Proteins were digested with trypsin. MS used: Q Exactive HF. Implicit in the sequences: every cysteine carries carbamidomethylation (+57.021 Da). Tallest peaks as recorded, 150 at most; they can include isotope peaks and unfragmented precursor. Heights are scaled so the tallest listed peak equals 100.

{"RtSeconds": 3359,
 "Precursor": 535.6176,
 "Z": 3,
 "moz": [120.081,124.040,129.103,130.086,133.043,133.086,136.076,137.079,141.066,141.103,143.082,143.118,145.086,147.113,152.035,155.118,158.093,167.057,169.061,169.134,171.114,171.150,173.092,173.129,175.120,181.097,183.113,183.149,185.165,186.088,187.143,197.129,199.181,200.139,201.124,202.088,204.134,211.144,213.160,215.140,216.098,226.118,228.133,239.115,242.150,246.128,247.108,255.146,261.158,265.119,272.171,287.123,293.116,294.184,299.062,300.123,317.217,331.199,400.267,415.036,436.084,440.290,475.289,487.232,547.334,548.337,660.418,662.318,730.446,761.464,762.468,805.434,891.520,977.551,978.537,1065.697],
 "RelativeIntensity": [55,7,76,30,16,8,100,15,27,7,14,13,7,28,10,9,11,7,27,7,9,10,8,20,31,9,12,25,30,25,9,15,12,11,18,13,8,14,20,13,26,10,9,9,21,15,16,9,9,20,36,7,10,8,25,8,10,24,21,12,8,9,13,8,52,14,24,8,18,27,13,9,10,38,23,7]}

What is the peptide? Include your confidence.
ANNTNLSETLFKPR, 99%

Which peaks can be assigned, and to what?
175.120 y1 | 272.171 y2 | 400.267 y3 | 547.334 y4 | 660.418 y5 | 761.464 y6 | 977.551 y8 | 186.088 b2 | 255.146 y2-NH3 | 169.061 b2-NH3 | 158.093 a2 | 120.081 imm. F | 548.337 y4 M+1 | 762.468 y6 M+1

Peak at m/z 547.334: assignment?
m/z: 547.334 | Ion: y4 | Description: the last 4 residues (FKPR), charge 1+

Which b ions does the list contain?
b2.